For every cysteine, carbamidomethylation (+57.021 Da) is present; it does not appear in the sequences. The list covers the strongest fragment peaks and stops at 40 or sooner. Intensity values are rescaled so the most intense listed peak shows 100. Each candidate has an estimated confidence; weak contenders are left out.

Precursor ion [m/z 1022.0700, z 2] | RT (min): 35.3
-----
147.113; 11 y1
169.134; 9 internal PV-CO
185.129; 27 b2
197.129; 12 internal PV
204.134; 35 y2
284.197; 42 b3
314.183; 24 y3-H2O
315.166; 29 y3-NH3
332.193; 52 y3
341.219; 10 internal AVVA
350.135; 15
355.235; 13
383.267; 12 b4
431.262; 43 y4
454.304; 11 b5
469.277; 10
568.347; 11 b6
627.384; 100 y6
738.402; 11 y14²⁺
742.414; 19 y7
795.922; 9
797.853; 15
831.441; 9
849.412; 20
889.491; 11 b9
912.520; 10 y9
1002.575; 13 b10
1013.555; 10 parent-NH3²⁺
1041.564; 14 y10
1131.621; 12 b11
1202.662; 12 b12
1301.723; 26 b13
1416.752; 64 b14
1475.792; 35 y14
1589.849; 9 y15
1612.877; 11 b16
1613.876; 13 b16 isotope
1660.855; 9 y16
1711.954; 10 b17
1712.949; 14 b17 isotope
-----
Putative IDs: {"LAVVANPSHLEAVDPVVQGK": "very high, 99%"}
Mods: none
Molecular formula: C91H151N25O28
Monoisotopic mass: 2042.1160 Da
Mass error: +4.6 ppm
Share of listed intensity explained: 89%
Cleavages seen: 15 of 19

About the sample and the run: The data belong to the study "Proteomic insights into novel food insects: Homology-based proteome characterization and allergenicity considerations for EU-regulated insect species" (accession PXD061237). Sample details: material: dried whole insect powder. The peptides come from proteins digested with trypsin. Tandem mass spectra were obtained on Q Exactive HF.